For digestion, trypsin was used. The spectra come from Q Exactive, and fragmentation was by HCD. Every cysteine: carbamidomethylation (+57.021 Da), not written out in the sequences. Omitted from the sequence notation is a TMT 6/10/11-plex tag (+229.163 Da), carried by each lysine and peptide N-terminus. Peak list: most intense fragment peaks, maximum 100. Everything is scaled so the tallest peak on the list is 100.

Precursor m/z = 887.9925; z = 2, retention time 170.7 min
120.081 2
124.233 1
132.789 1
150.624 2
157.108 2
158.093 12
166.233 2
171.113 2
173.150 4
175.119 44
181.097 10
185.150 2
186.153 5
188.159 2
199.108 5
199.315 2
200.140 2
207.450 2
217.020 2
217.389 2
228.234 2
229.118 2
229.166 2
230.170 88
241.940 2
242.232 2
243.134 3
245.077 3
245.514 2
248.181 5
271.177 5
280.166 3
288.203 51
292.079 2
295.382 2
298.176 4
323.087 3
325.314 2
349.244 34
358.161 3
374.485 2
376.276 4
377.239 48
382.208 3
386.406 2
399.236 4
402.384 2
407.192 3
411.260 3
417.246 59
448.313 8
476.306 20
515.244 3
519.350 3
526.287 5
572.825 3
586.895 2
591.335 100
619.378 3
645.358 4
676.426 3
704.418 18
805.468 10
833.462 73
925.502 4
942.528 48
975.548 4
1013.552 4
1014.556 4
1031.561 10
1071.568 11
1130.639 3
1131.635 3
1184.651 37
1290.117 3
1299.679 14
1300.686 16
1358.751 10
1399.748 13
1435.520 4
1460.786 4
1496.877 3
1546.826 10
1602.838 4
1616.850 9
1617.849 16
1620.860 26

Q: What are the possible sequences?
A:
1. FVDLEPTVIDEIR (confidence 0.99)

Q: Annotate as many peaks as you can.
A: 120.081 imm F; 157.108 y1-H2O; 158.093 y1-NH3; 171.113 int. PT-CO; 175.119 y1; 181.097 int. PT-H2O; 199.108 int. PT; 229.118 int. DL; 230.170 whole tag; 243.134 int. LE; 245.077 int. DE; 271.177 y2-NH3; 280.166 int. PTV-H2O; 288.203 y2; 298.176 int. PTV; 349.244 a1; 358.161 int. DLE; 377.239 b1; 399.236 y3-H2O; 411.260 int. PTVI; 417.246 y3; 448.313 a2; 476.306 b2; 515.244 y4-NH3; 526.287 int. PTVID; 591.335 b3; 645.358 y5; 676.426 a4; 704.418 b4; 805.468 a5; 833.462 b5; 925.502 y8-NH3; 942.528 y8; 1013.552 b7-H2O; 1014.556 b7-H2O 13C; 1031.561 b7; 1071.568 y9; 1130.639 b8; 1131.635 b8 13C; 1184.651 y10; 1299.679 y11; 1300.686 y11 13C; 1358.751 b10

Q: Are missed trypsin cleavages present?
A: No site was missed.

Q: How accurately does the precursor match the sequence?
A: The error is -0.6 ppm relative to the theoretical m/z of 887.9931.